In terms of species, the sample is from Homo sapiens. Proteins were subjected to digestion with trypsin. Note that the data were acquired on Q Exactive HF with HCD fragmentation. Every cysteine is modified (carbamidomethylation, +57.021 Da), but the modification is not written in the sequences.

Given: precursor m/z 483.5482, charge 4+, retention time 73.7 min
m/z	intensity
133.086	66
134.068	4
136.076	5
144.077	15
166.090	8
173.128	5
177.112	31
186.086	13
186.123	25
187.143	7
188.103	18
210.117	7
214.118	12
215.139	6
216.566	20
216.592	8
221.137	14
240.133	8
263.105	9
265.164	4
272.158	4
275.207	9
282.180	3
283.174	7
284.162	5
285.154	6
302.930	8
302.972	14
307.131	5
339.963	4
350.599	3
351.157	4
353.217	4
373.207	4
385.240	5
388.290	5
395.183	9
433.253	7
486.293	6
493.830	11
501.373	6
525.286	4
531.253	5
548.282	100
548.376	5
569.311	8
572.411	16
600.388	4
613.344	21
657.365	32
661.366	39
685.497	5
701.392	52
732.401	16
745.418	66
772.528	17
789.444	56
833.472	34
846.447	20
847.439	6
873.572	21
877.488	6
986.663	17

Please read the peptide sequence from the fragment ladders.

Taking the precursor at m/z 483.5482 with its charge of 4+, we get a neutral mass of 1930.164 Da.

From a start of water plus a proton (19.018), the y ions read from the C-terminal end:
y2 275.207: +256.189 = perhaps K + K
y3 388.290: +113.083 = L/I
y4 501.373: +113.083 = L/I
y5 572.411: +71.038 = A
y6 685.497: +113.086 = L/I
y7 772.528: +87.031 = S
y8 873.572: +101.044 = T
y9 986.663: +113.091 = L/I
MH+ - last y ion: 944.51 = a gap, not read here

Here is the b series, read from the N-terminus and starting from a proton (1.007):
b? 433.253: +432.246 = a gap, not read here
b? 548.282: +115.029 = D
b? 661.366: +113.084 = L/I
b? 732.401: +71.035 = A
b? 846.447: +114.046 = N

Joining the ladders at b 846.447 and y 986.663: 99.07 = V

That gives {432.246}DLANVLTSLALL{256.189}; these steps do not settle the rest. Read L as L or I.

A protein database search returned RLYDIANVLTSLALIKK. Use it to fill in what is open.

432.246 Da is RLY, whose residues add up to 432.249.
256.189 Da is KK, whose residues add up to 256.190.
Whole peptide: calculated 1930.162 Da, measured 1930.164.

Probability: 0.99
Peak labels:
y2 275.207
y3 388.290
y4 501.373
y5 572.411
y6 685.497
y7 772.528
y8 873.572
y9 986.663
y9 2+ 493.830
y11 2+ 600.388
b3 433.253
b4 548.282
b5 661.366
b6 732.401
b7 846.447
b4-NH3 531.253
internal-SLA 272.158
internal-ANV 285.154
internal-TSLA 373.207
internal-SLAL 385.240
imm Y 136.076